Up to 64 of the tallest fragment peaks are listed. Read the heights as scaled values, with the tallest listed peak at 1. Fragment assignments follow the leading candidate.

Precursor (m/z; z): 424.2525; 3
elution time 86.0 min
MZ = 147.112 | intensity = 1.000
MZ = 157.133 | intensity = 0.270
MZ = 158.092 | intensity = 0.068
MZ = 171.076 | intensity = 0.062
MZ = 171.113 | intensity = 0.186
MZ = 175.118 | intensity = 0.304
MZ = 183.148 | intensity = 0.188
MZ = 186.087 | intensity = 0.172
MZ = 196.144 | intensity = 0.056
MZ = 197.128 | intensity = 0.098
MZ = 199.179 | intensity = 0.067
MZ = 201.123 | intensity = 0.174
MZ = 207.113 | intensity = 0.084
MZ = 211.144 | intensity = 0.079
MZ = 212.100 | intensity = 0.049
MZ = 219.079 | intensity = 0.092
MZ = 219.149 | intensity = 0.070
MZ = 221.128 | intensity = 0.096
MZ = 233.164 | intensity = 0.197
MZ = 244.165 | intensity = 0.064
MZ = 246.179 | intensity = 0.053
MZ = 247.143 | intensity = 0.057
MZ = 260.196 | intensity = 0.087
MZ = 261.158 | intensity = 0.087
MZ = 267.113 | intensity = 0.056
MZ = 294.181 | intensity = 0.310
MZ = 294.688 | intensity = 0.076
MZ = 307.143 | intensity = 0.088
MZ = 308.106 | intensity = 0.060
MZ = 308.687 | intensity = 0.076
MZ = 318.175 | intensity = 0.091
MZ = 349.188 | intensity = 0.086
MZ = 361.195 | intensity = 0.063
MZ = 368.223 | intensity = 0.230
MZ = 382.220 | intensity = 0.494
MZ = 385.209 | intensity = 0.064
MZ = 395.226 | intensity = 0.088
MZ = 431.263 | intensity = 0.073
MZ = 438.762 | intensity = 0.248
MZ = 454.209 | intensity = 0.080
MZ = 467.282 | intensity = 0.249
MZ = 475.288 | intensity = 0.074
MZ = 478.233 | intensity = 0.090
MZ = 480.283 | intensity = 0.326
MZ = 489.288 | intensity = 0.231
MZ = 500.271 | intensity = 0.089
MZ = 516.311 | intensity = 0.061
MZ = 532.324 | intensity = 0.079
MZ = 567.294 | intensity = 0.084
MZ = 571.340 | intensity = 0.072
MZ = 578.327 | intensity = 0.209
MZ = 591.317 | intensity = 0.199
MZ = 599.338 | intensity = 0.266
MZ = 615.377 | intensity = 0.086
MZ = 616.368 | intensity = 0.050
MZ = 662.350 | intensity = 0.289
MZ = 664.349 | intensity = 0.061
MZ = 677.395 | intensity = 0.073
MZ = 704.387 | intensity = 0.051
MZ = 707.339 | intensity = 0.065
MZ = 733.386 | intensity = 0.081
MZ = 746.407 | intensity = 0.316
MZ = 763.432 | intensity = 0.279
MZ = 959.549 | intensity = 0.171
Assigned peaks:
y1 +K: 147.112
y2 +F: 294.181
y3 +T: 395.226
b5: 616.368
b5^2: 308.687
b6 +F: 763.432
b6^2: 382.220
b7^2 +I: 438.762
b8^2 +T: 489.288
b4-NH3: 500.271
b5-NH3: 599.338
b6-NH3: 746.407
b8-H2O: 959.549
b8-H2O^2: 480.283
internal-FV-CO: 219.149
internal-FI-CO: 233.164
internal-FV: 247.143
internal-FI: 261.158
internal-RGF: 361.195
Proposed sequence: RRGFVFITFK
ID confidence: 0.99
Modified residues: none
Monoisotopic mass: 1269.7346 Da
Intensity explained: 47%
Bonds covered: 5 of 9
From protein: Heterogeneous nuclear ribonucleoprotein A/B (HNRNPAB, Q99729)
Taxon: Homo sapiens
Observed mass: 1269.736 Da

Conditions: Sample from Homo sapiens. Tryptic digests of meningeal cells; about 3 µg peptides on an Ultimate 3000 RSLCnano with in-house C18 column and 140 min gradient, coupled to a Q Exactive HF; data-dependent top-16 acquisition, positive mode, HCD. Experimental condition: material: primary meningeal cells; extract: tryptic digest, total proteome. The protease here was trypsin. Tandem mass spectra were obtained on Q Exactive HF.